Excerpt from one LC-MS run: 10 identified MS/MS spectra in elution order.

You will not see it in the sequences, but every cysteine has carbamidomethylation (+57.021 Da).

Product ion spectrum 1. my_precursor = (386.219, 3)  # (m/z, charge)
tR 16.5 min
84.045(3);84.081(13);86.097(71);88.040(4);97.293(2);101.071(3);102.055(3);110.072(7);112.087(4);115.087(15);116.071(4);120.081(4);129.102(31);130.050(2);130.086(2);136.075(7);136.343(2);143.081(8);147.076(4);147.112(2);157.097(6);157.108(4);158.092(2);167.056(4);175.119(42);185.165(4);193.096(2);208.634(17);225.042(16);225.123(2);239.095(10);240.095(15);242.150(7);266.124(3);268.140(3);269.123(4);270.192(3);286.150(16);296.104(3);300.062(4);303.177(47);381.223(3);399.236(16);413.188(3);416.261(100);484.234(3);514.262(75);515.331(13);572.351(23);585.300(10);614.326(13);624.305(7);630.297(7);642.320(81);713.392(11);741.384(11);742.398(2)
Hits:
  RLEDAGVIQR, 0.99
Theoretical neutral mass: 1155.6360 Da
Explained intensity: 80%
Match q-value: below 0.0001
Organism: Caulobacter vibrioides
Stretches of unproven order: R1-L2
Peak annotations: y1 +R 175.119, y2 +Q 303.177, y3 +I 416.261, y3^2 208.634, y4 +V 515.331, y5 +G 572.351, b2 +RL 270.192, b3 +E 399.236, b4 +D 514.262, b5 +A 585.300, b6 +G 642.320, b7 +V 741.384, y1-H2O 157.108, y1-NH3 158.092, y2-NH3 286.150, b3-H2O 381.223, b6-H2O 624.305, a6 614.326, a7 713.392, internal-GV-CO 129.102, internal-GV 157.097, internal-IQ 242.150, imm(E-H2O) 84.045, imm(L/I) 86.097, imm(D) 88.040, imm(Q) 101.071, imm(E) 102.055, imm(R-NH3) 112.087

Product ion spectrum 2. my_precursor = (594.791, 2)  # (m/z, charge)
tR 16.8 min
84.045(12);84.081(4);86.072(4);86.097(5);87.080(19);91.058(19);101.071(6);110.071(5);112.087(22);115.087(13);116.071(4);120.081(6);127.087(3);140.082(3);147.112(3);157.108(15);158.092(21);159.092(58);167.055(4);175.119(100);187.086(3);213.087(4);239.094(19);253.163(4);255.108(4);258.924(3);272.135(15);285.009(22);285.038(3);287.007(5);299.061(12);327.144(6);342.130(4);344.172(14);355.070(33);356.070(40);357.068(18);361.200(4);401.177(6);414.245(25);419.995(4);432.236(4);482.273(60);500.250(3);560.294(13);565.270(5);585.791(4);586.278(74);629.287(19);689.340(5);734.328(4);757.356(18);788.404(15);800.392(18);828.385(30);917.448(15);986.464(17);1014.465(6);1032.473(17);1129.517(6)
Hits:
  RDEVEQAWR, 0.99
Theoretical neutral mass: 1187.5683 Da
Explained intensity: 57%
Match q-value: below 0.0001
Organism: Caulobacter vibrioides
Stretches of unproven order: none
Peak annotations: y1 +R 175.119, y2 +W 361.200, y3 +A 432.236, y4 +Q 560.294, y5 +E 689.340, y6 +V 788.404, y7 +E 917.448, y8 +D 1032.473, b2 +RD 272.135, b3 +E 401.177, b4 +V 500.250, b5 +E 629.287, b7 +QA 828.385, b8 +W 1014.465, y1-H2O 157.108, y1-NH3 158.092, y2-NH3 344.172, b2-NH3 255.108, a7 800.392, a8 986.464, precursor-H2O^2 585.791, precursor-NH3^2 586.278, imm(E-H2O) 84.045, imm(Q) 101.071, imm(R-NH3) 112.087, imm(W) 159.092

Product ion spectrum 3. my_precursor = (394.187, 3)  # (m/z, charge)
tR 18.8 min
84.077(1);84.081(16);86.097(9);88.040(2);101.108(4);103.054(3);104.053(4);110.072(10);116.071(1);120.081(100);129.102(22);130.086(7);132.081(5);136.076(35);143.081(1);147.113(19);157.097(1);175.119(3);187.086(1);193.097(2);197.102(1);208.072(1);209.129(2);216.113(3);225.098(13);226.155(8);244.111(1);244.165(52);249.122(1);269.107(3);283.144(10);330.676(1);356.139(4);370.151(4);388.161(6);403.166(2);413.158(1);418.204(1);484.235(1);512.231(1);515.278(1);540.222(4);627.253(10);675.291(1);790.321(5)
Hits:
  FYSHMGVDPK, 0.90
Theoretical neutral mass: 1179.5383 Da
Explained intensity: 85%
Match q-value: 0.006
Organism: Caulobacter vibrioides
Stretches of unproven order: F1-M5, G6-D8
Peak annotations: y1 +K 147.113, y2 +P 244.165, y5 +GVD 515.278, y1-H2O 129.102, y1-NH3 130.086, y2-H2O 226.155, a2 283.144, internal-GV 157.097, internal-SH-CO 197.102, internal-SH 225.098, internal-HM 269.107, internal-SHM 356.139, internal-YSH-H2O 370.151, internal-YSH 388.161, internal-MGVD 403.166, internal-SHMG 413.158, imm(K-NH3) 84.081, imm(D) 88.040, imm(K) 101.108, imm(M) 104.053, imm(H) 110.072, imm(F) 120.081, imm(Y) 136.076

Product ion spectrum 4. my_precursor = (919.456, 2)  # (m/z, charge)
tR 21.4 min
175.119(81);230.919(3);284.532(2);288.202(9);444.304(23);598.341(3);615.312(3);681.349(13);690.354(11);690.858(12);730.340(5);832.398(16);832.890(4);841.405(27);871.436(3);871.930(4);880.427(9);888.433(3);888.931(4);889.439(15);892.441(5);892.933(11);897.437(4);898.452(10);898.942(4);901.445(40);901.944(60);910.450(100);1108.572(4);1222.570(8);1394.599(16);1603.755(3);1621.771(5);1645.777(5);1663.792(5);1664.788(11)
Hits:
  ETIDRDYTVEGDLRR, 0.90
Theoretical neutral mass: 1836.8966 Da
Explained intensity: 57%
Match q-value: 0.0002
Organism: Caulobacter vibrioides
Stretches of unproven order: E1-D4, Y7-E10, G11-D12, L13-R14
Peak annotations: y1 +R 175.119, y3 +LR 444.304, y9 1108.572, y11^2 +RD 690.354, b5 615.312, b6 +D 730.340, b10 1222.570, b12 +GD 1394.599, b14 +LR 1663.792, b14^2 832.398, y5-H2O 598.341, y11-H2O^2 681.349, b14-H2O 1645.777, precursor-H2O^2 910.450, y11^2 M+1 690.858

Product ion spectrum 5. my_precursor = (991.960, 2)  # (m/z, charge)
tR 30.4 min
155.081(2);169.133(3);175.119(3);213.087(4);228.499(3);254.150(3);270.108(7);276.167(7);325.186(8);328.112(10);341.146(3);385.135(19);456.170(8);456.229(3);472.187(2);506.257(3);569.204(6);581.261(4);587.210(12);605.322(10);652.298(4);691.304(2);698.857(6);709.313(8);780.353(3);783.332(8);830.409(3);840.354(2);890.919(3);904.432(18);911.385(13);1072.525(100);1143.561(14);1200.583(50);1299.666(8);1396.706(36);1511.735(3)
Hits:
  MAGPDDPVGAPAPSDVTETR, 0.99
Theoretical neutral mass: 1981.9051 Da
Explained intensity: 90%
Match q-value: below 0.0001
Organism: Caulobacter vibrioides
Stretches of unproven order: M1-A2, G3-D5, P11-A12, P13-D15, T17-E18
Peak annotations: y1 +R 175.119, y2 +T 276.167, y4 +TE 506.257, y5 +V 605.322, y8 +PSD 904.432, y10 +PA 1072.525, y11 +A 1143.561, y12 +G 1200.583, y13 +V 1299.666, y14 +P 1396.706, y14^2 698.857, y15 +D 1511.735, y18^2 +GPD 890.919, b5 472.187, b6 +D 587.210, b8 +PV 783.332, b9 +G 840.354, b10 +A 911.385, b6-H2O 569.204, internal-GP 155.081, internal-PD 213.087, internal-PVG 254.150, internal-GPD 270.108, internal-PVGA 325.186, internal-PDD 328.112, internal-AGPD 341.146, internal-GPDD 385.135

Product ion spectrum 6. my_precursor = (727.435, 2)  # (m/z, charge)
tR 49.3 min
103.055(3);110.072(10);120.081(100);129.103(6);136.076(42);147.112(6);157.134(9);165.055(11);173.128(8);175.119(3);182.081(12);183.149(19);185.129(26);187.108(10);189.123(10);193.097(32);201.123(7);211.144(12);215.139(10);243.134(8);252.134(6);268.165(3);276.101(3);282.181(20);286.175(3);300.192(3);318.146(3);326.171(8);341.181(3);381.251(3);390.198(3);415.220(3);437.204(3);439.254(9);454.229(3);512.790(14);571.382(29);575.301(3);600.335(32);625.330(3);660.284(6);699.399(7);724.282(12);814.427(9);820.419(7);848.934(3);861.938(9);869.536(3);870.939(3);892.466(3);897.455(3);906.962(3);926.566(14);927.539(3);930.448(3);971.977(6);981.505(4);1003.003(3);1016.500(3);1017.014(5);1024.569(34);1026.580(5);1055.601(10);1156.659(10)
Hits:
  IALTEGAQVPLTLK, 0.99
Theoretical neutral mass: 1452.8552 Da
Explained intensity: 17%
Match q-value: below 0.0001
Organism: Caulobacter vibrioides
Stretches of unproven order: I1-A2, A7-V9, P10-L13
Peak annotations: y1 +K 147.112, y5 571.382, y8 +AQV 869.536, y9 +G 926.566, y10 +E 1055.601, y11 +T 1156.659, b2 +IA 185.129, y1-H2O 129.103, b4-H2O 381.251, a2 157.134

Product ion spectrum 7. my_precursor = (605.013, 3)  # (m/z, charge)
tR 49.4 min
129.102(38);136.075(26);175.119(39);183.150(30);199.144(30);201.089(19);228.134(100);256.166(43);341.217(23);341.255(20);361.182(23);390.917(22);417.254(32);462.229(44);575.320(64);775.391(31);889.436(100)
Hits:
  LKTIIQQVNAELTGER, 0.90
Theoretical neutral mass: 1812.0105 Da
Explained intensity: 49%
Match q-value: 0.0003
Organism: Caulobacter vibrioides
Stretches of unproven order: L1-V8, A10-L12, G14-E15
Peak annotations: y1 +R 175.119, y3 +GE 361.182, y4 +T 462.229, y7 +AEL 775.391, y8 +N 889.436, internal-QV 228.134

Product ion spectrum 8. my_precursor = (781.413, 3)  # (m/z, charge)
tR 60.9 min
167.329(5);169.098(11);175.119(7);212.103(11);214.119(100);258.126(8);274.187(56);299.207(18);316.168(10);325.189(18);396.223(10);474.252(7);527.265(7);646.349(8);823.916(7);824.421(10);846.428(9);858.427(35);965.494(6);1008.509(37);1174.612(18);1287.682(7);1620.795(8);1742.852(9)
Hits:
  AAALPNIAMMALSTKPDGTVDVR, 0.90
Theoretical neutral mass: 2341.2134 Da
Explained intensity: 81%
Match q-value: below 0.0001
Organism: Caulobacter vibrioides
Stretches of unproven order: P5-I7, M9-A11, S13-K15, P16-D17, G18-D21
Peak annotations: y1 +R 175.119, y2 +V 274.187, y6 646.349, y8 +PD 858.427, y11 +STK 1174.612, y12 +L 1287.682, y15 +MMA 1620.795, y16^2 +A 846.428, y19^2 +PNI 1008.509, b3 +AAA 214.119, internal-PN 212.103, internal-IAM 316.168, internal-LPN 325.189, internal-ALPN 396.223, internal-PNIAM 527.265

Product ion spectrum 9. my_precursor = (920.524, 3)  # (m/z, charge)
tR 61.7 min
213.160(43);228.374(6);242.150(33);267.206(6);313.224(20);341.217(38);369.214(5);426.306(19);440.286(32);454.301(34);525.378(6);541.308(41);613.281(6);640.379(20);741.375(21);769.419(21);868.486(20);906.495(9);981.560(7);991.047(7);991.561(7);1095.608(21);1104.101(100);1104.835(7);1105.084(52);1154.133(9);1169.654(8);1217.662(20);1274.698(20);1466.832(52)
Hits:
  LVLGAVPEGLTDKPSLSTIVEVPAPTR, 0.90
Theoretical neutral mass: 2758.5480 Da
Explained intensity: 68%
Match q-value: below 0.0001
Organism: Caulobacter vibrioides
Stretches of unproven order: L1-V2, G4-A5, P7-E8, G9-K13, P14-L16, S17-T18, P23-R27
Peak annotations: y5 541.308, y6 +V 640.379, y7 +E 769.419, y8 +V 868.486, y9 +I 981.560, y11 +ST 1169.654, y14 +PSL 1466.832, y19^2 991.047, y21^2 +PE 1104.101, y24^2 +GAV 1217.662, b2 +LV 213.160, b5 +LGA 454.301, a5 426.306, internal-LGA 242.150, internal-VLGA 341.217, internal-PEGLTD 613.281

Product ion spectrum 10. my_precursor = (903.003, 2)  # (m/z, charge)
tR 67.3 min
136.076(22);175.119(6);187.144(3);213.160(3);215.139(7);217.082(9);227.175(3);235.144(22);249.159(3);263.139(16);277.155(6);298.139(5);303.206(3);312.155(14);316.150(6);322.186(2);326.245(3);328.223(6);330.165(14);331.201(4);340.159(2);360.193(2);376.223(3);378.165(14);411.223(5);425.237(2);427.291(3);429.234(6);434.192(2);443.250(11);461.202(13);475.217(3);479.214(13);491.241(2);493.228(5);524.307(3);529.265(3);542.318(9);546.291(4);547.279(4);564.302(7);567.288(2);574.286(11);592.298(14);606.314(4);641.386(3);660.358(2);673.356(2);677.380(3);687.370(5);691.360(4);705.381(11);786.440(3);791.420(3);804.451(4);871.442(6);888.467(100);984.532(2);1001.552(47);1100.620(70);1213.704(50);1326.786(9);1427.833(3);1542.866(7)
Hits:
  YVDTLIVIPNQNLFR, 0.99
Theoretical neutral mass: 1803.9883 Da
Explained intensity: 87%
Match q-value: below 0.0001
Organism: Caulobacter vibrioides
Stretches of unproven order: Y1-V2, N10-L13
Peak annotations: y1 +R 175.119, y2 +F 322.186, y6 791.420, y7 +P 888.467, y8 +I 1001.552, y9 +V 1100.620, y10 +I 1213.704, y11 +L 1326.786, y12 +T 1427.833, y13 +D 1542.866, b2 +YV 263.139, b3 +D 378.165, b4 +T 479.214, b5 +L 592.298, b6 +I 705.381, b7 +V 804.451, y7-NH3 871.442, y8-NH3 984.532, b4-H2O 461.202, b5-H2O 574.286, b6-H2O 687.370, b7-H2O 786.440, a2 235.144, a5 564.302, internal-TL-CO 187.144, internal-IV 213.160, internal-TL 215.139, internal-DT 217.082, internal-LI 227.175, internal-VDT-H2O 298.139, internal-DTL-H2O 312.155, internal-VDT 316.150, internal-LIV 326.245, internal-TLI 328.223, internal-DTL 330.165, internal-PNQ 340.159, internal-TLIV 427.291, internal-VDTL 429.234, internal-DTLI 443.250, internal-PNQNL 567.288, imm(Y) 136.076

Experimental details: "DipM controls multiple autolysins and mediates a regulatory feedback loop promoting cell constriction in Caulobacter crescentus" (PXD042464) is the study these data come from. The sample is from Caulobacter vibrioides. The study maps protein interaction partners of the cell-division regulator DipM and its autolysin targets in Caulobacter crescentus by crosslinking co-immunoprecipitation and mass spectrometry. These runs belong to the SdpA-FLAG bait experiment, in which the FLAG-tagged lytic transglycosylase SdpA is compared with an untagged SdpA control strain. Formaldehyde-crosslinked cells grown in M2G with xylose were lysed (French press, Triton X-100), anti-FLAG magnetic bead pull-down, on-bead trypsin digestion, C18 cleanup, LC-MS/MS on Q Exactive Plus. Proteins were cut into peptides with trypsin. Tandem mass spectra were obtained on Q Exactive Plus by means of HCD fragmentation.